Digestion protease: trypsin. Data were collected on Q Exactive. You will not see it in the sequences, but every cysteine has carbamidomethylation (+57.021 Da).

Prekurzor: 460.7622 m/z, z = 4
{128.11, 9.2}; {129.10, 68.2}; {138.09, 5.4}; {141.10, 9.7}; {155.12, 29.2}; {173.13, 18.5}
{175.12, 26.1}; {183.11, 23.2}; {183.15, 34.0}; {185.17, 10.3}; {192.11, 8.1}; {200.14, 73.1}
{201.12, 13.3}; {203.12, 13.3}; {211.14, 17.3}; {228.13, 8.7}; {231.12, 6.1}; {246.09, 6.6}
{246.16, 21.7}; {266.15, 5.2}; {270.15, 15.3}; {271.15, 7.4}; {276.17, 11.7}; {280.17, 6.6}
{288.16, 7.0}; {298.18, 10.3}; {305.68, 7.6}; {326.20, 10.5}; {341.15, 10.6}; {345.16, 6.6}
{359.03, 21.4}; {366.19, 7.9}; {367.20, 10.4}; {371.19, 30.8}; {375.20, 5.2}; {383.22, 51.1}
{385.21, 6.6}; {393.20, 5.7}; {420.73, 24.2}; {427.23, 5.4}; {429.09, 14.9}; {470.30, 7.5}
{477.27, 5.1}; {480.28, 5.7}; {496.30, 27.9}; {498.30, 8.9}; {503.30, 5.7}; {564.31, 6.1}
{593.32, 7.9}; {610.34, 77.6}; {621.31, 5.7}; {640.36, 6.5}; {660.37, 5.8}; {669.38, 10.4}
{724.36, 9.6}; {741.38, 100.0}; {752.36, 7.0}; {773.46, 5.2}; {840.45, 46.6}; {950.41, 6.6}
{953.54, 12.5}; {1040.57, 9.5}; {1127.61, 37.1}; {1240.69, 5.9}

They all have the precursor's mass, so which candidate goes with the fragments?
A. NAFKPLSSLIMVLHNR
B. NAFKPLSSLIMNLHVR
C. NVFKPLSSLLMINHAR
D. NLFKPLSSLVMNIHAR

The answer is D, NLFKPLSSLVMNIHAR. Per candidate, the matched b and y ions number 4 for A, 4 for B, 8 for C and 21 for D.

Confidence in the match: 99%
Peak identities: 173.13 = LS-CO internal, 175.12 = y1, 183.11 = LS-H2O internal, 183.15 = PL-CO internal, 192.11 = y3++, 200.14 = a2, 201.12 = LS internal, 203.12 = VM-CO internal, 211.14 = PL internal, 228.13 = b2, 231.12 = VM internal, 246.09 = MN internal, 246.16 = y2, 270.15 = LSS-H2O internal, 276.17 = FK internal, 280.17 = PLS-H2O internal, 288.16 = LSS internal, 298.18 = PLS internal, 305.68 = y5++, 345.16 = VMN internal, 366.19 = y3-NH3, 371.19 = y6++, 375.20 = b3, 383.22 = y3, 385.21 = PLSS internal, 420.73 = y7++, 477.27 = y8++, 496.30 = y4, 503.30 = b4, 564.31 = y10++, 593.32 = y5-NH3, 610.34 = y5, 660.37 = y12-H2O++, 669.38 = y12++, 724.36 = y6-NH3, 741.38 = y6, 840.45 = y7, 953.54 = y8, 1040.57 = y9, 1127.61 = y10, 1240.69 = y11